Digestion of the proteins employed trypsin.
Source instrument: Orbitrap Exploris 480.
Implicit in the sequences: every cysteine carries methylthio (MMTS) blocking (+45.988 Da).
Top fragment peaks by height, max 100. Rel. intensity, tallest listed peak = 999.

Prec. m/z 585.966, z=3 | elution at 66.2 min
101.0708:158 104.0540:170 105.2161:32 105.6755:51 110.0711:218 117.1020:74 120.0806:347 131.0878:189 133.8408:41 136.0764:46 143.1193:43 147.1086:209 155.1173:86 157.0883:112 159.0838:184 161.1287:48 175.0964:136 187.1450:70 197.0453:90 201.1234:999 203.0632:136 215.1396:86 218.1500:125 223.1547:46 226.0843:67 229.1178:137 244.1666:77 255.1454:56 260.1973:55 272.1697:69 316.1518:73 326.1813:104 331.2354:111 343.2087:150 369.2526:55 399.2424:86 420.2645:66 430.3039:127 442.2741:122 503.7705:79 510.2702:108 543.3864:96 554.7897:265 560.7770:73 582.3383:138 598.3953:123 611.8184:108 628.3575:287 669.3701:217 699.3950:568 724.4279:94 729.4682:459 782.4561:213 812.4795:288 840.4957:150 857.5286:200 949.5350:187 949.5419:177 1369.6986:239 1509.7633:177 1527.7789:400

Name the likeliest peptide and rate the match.
DIGTFDGTHLAWVAPR
Confidence in the match: 99%
Other possibilities: none in contention

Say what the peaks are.
110.0711  immonium H
120.0806  immonium F
201.1234  a2
229.1178  b2
255.1454  y2-NH3
272.1697  y2
326.1813  y3-NH3
343.2087  y3
442.2741  y4
611.8184  y11++
628.3575  y5
699.3950  y6
812.4795  y7
949.5350  y8
1369.6986  y12
1509.7633  y14-H2O
1527.7789  y14

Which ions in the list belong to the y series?
y2, y3, y4, y5, y6, y7, y8, y11, y12 and y14.